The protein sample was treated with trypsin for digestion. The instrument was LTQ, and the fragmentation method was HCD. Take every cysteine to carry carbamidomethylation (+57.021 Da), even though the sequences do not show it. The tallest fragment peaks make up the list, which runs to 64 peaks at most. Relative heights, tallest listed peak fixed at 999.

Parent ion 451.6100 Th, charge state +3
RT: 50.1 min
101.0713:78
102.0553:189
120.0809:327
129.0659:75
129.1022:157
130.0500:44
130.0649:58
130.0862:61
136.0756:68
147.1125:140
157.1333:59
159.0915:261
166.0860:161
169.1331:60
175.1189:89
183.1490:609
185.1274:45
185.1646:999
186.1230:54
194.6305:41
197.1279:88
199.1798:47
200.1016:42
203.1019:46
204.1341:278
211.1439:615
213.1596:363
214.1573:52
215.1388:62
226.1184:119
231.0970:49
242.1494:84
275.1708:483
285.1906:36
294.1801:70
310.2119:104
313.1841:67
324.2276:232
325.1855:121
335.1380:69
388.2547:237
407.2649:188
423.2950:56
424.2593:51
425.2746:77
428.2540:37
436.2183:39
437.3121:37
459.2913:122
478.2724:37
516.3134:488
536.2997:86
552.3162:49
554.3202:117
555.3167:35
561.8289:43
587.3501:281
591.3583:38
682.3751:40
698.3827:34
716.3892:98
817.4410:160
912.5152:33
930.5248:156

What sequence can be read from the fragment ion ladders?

The precursor, m/z 451.6100 with charge state 3+, has neutral mass 1351.808 Da.

y series from the C-terminal end, starting value H2O + H+ (19.018):
y1 147.1125: +128.0947 = K
y2 204.1341: +57.0216 = G
y3 275.1708: +71.0367 = A
y4 388.2547: +113.0839 = L/I
y5 459.2913: +71.0366 = A
y6 516.3134: +57.0221 = G
y7 587.3501: +71.0367 = A
y8 716.3892: +129.0391 = E
y9 817.4410: +101.0518 = T
y10 930.5248: +113.0838 = L/I
Taking the last y ion from MH+ leaves 422.29 = an unresolved gap

b ladder as read from the N-terminus, with a proton (1.007) as the base:
b2 213.1596: +212.1523 = a gap consistent with L/I + V
b3 310.2119: +97.0523 = P
b4 423.2950: +113.0831 = L/I

From these steps alone: {212.1523}PLLTEAGALAGK. Each L may be isoleucine.

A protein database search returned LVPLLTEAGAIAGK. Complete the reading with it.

212.1523 Da is LV, whose residues add up to 212.152.
Whole peptide: calculated 1351.808 Da, measured 1351.808.

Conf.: 99%
Peak labels: 185.1646 [a2+]; 211.1439 [int. PL]; 183.1490 [int. PL-CO]; 516.3134 [y6+]; 275.1708 [y3+]; 213.1596 [b2+]; 587.3501 [y7+]; 204.1341 [y2+]; 388.2547 [y4+]; 324.2276 [int. PLL]; 102.0553 [E immonium]; 817.4410 [y9+]; 129.1022 [y1-H2O+]; 930.5248 [y10+]; 147.1125 [y1+]; 459.2913 [y5+]; 554.3202 [int. PLLTE]; 310.2119 [b3+]; 716.3892 [y8+]; 197.1279 [int. VP]; 242.1494 [int. GAI]; 101.0713 [int. AG-CO]; 425.2746 [int. PLLT]; 129.0659 [int. AG]; 294.1801 [y7++]; 313.1841 [int. AGAI]; 215.1388 [int. LT]; 130.0862 [y1-NH3+]; 169.1331 [int. VP-CO]; 157.1333 [int. AI-CO]; 423.2950 [b4+]; 186.1230 [y2-H2O+]; 231.0970 [int. TE]; 203.1019 [int. TE-CO]; 185.1274 [int. AI]; 561.8289 [y12-H2O++]; 200.1016 [int. AGA]; 194.6305 [y4++]; 698.3827 [y8-H2O+]; 912.5152 [y10-H2O+]